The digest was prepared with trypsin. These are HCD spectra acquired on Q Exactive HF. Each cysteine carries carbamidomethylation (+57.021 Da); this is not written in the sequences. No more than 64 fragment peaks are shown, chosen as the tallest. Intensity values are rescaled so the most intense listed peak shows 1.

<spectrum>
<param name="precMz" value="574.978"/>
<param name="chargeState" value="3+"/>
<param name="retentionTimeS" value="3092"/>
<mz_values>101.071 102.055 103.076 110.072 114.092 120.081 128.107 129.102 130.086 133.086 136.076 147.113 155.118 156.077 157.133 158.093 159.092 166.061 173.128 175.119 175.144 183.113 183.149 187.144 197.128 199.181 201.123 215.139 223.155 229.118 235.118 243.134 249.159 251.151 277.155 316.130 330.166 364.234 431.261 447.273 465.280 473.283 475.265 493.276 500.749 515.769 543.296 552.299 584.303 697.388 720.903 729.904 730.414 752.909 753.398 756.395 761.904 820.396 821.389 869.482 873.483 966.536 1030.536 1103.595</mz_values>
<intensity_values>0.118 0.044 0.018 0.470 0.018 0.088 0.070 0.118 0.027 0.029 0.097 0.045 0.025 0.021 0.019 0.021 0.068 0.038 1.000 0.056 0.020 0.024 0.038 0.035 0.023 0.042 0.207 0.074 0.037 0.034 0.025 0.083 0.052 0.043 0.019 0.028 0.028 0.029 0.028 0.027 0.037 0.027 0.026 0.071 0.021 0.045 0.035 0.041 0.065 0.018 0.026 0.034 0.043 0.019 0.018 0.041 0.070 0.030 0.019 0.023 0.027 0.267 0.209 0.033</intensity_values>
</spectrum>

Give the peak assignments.
- y1, 175.119
- y4, 473.283
- y7, 820.396
- y9, 1030.536
- y9++, 515.769
- y10++, 584.303
- y12++, 697.388
- y13++, 761.904
- b2, 201.123
- b3, 330.166
- y1-NH3, 158.093
- y7-CH4SO, 756.395
- y8-CH4SO, 869.482
- y9-CH4SO, 966.536
- y13-CH4SO++, 729.904
- y13-H2O++, 752.909
- y13-NH3++, 753.398
- b2-H2O, 183.113
- b10-H2O, 1103.595
- b10-H2O++, 552.299
- a2, 173.128
- int(EL-CO), 215.139
- int(IH-CO), 223.155
- int(VE), 229.118
- int(HP), 235.118
- int(EL), 243.134
- int(IH), 251.151
- int(LIH), 364.234
- int(ELIH), 493.276
- imm Q, 101.071
- imm E, 102.055
- imm H, 110.072

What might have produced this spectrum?
#1 TVELIHPIAM[Oxidation]EQGLR	99%

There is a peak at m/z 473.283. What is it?
Ion: y4. m/z: 473.283. Corresponds to the last 4 residues (QGLR), charge 1+.

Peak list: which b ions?
b2 and b3.